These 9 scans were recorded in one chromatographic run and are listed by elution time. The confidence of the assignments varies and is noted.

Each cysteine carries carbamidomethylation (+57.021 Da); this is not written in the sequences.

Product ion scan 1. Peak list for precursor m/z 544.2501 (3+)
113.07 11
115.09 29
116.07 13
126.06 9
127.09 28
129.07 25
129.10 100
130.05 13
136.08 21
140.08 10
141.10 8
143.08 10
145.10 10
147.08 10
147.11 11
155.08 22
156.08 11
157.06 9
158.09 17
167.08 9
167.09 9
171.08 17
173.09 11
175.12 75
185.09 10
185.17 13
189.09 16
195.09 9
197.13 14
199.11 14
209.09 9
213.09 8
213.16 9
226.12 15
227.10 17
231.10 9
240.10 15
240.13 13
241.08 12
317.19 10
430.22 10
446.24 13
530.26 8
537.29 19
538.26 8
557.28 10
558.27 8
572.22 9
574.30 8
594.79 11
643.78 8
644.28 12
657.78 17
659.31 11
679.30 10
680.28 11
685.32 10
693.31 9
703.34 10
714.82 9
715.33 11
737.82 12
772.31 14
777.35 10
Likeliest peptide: [Formyl]-EREEAEREQEAAR (favoured, 70%); none of these (outside chance, 30%)
Labelled peaks: 130.05 (a1); 158.09 (y1-NH3); 175.12 (y1); 317.19 (y3); 430.22 (y7++); 446.24 (y4); 530.26 (y9++); 538.26 (p-H2O+++); 557.28 (y5-NH3); 572.22 (b4); 574.30 (y5); 594.79 (y10++); 657.78 (b10++); 659.31 (y11++); 685.32 (y6-H2O); 693.31 (b11++); 703.34 (y6); 772.31 (b6)

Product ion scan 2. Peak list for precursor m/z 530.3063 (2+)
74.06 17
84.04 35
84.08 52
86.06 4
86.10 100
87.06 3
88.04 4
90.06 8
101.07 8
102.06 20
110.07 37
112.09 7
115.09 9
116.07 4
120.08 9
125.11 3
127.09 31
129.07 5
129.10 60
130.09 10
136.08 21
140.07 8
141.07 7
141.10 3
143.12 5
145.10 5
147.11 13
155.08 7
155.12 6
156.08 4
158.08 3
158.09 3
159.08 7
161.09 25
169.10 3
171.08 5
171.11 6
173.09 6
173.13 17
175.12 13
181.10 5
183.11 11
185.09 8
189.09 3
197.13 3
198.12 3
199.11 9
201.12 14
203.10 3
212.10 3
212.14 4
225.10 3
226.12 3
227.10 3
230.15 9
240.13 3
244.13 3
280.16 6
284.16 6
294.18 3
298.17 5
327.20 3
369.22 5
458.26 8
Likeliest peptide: LSTATKPTVAA (outside chance, 25%); none of these (favoured, 75%)
Labelled peaks: 74.06 (Imm-T); 84.08 (Imm-K-NH3); 86.10 (Imm-L/I); 90.06 (y1); 161.09 (y2); 173.13 (a2); 183.11 (b2-H2O); 201.12 (b2); 280.16 (int PTV-H2O); 284.16 (b3-H2O); 298.17 (int PTV); 327.20 (int TKP); 369.22 (int PTVA); 458.26 (y5)

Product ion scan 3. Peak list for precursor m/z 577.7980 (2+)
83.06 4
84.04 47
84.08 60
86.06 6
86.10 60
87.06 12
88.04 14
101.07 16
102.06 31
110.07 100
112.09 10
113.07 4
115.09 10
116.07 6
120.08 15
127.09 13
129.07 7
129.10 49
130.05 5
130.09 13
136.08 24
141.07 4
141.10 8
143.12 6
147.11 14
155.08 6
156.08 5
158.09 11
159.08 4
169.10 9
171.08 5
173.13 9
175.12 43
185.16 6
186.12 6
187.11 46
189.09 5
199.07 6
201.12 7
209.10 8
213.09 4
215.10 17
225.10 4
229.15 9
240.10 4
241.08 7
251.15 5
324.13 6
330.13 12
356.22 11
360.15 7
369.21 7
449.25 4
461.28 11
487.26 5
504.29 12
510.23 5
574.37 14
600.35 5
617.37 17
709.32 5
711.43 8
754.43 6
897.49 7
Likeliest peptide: DVDAHLSK[Carbamyl]AR (favoured, 80%); none of these (outside chance, 20%)
Labelled peaks: 86.10 (Imm-L/I); 88.04 (a1); 110.07 (Imm-H); 112.09 (Imm-R-NH3); 158.09 (y1-NH3); 175.12 (y1); 187.11 (a2); 215.10 (b2); 324.13 (int DAH); 330.13 (b3); 369.21 (y6-NH3++); 487.26 (y4-NH3); 504.29 (y4); 600.35 (y5-NH3); 617.37 (y5); 754.43 (y6)

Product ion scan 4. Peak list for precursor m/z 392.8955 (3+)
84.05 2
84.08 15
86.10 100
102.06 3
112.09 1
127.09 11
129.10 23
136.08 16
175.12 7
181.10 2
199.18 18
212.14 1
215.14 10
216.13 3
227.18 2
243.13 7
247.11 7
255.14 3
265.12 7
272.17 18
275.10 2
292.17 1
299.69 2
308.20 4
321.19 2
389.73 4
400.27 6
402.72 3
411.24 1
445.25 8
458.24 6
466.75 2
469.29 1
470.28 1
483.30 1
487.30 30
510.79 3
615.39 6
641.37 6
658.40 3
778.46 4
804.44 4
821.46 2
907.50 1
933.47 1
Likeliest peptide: no peptide assigned

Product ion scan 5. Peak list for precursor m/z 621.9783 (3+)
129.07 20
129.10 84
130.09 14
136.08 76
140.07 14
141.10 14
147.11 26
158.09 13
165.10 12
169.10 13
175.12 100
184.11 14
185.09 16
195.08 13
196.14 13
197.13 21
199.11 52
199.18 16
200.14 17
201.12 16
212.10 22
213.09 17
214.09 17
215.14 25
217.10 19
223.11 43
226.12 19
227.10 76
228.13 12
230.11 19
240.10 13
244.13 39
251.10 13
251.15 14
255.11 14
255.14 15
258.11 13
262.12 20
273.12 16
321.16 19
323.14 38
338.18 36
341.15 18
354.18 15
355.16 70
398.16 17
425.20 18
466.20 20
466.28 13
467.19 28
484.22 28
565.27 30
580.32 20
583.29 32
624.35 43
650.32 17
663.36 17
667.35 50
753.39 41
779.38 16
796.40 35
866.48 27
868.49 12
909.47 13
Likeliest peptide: QTQGSVPEQLESAK[Carbamyl]YR (probable, 90%)
Labelled peaks: 136.08 (Imm-Y); 158.09 (y1-NH3); 175.12 (y1); 212.10 (b2-H2O); 213.09 (b2-NH3); 226.12 (int GSV-H2O); 230.11 (b2); 244.13 (int GSV); 255.11 (int QGS-H2O); 255.14 (y3++); 273.12 (int QGS); 321.16 (y2-NH3); 338.18 (y2); 341.15 (b3-NH3); 355.16 (int PEQ); 398.16 (b4-NH3); 484.22 (b5-H2O); 580.32 (y4); 583.29 (b6-H2O); 650.32 (y5-NH3); 667.35 (y5); 779.38 (y6-NH3); 796.40 (y6); 909.47 (y7)

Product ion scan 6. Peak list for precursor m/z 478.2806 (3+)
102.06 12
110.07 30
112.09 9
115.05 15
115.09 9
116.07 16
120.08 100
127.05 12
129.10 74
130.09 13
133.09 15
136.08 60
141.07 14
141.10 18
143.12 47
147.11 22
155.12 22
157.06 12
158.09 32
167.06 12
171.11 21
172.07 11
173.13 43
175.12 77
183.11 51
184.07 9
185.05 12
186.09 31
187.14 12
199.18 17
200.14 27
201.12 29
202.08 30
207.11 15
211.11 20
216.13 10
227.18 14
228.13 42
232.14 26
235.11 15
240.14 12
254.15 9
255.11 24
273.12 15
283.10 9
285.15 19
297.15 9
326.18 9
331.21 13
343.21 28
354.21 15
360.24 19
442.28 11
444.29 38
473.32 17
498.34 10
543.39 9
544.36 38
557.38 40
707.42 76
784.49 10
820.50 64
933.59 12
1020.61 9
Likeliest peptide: LNANSIIYALKGR (uncertain, 50%); LNANSILYALKGR (uncertain, 50%)
Labelled peaks (best match): 112.09 (Imm-R-NH3); 136.08 (Imm-Y); 158.09 (y1-NH3); 175.12 (y1); 200.14 (a2); 211.11 (b2-NH3); 228.13 (b2); 232.14 (y2); 255.11 (int ANS-H2O); 273.12 (int ANS); 343.21 (y3-NH3); 354.21 (y6++); 360.24 (y3); 473.32 (y4); 544.36 (y5); 707.42 (y6); 820.50 (y7); 933.59 (y8)

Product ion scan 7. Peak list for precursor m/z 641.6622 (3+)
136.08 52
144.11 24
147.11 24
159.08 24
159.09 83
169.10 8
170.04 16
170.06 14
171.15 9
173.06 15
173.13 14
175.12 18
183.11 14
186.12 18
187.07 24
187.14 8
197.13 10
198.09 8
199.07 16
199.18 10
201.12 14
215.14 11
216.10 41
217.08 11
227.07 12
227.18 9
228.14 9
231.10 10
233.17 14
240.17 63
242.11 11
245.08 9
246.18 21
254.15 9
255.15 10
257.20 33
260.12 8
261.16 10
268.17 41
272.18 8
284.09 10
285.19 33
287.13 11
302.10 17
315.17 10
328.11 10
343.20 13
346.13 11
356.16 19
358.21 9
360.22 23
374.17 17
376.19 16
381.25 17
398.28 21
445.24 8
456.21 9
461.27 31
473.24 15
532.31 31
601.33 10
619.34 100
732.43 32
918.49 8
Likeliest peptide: K[Carbamyl]ILFDTEDGEISATNVK (favoured, 80%); [Carbamyl]-KILFDTEDGEISATNVK (outside chance, 10%)
Labelled peaks (best match): 144.11 (a1); 147.11 (y1); 242.11 (int SAT-H2O); 246.18 (y2); 257.20 (a2); 260.12 (int SAT); 268.17 (b2-NH3); 284.09 (int EDG-H2O); 285.19 (b2); 287.13 (int ATN); 302.10 (int EDG); 315.17 (int TNV); 343.20 (y3-NH3); 360.22 (y3); 374.17 (int SATN); 376.19 (int LFD); 381.25 (b3-NH3); 398.28 (b3); 461.27 (y4); 532.31 (y5); 601.33 (y6-H2O); 619.34 (y6); 732.43 (y7); 918.49 (y9)

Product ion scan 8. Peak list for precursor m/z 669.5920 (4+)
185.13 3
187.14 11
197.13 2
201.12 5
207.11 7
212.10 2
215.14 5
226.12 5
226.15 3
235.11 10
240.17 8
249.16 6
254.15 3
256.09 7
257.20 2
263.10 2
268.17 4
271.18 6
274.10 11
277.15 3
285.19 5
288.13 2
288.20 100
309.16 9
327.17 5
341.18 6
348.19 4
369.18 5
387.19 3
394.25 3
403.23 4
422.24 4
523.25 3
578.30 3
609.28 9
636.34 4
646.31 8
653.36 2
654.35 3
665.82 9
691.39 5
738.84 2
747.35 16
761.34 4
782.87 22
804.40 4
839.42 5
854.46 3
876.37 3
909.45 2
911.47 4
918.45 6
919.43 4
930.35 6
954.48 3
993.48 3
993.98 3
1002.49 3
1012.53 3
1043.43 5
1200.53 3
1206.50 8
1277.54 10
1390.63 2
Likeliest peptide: no reliable match

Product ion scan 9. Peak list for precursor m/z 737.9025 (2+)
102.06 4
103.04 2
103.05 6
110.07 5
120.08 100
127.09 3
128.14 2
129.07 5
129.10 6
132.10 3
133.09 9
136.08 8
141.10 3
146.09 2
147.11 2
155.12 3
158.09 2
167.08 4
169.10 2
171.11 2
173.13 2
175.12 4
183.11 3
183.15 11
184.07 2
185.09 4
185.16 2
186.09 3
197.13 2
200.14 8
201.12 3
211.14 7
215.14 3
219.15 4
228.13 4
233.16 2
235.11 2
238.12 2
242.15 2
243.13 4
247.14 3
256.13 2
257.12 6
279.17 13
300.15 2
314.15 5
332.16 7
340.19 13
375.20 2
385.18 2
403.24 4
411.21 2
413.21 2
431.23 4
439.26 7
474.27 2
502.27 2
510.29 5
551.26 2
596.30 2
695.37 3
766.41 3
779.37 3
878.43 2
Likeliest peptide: AGQPIEVAPSFVFL (favoured, 70%); none of these (outside chance, 30%)
Labelled peaks: 102.06 (Imm-E); 120.08 (Imm-F); 129.07 (b2); 132.10 (y1); 238.12 (int APS-H2O); 256.13 (int APS); 257.12 (b3); 279.17 (y2); 300.15 (int EVA); 314.15 (int PSF-H2O); 332.16 (int PSF); 340.19 (int PIE); 431.23 (int PSFV); 439.26 (int PIEV); 510.29 (int PIEVA); 596.30 (b6); 695.37 (b7); 766.41 (b8)

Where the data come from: The protease used was trypsin. Tandem mass spectra were obtained by HCD.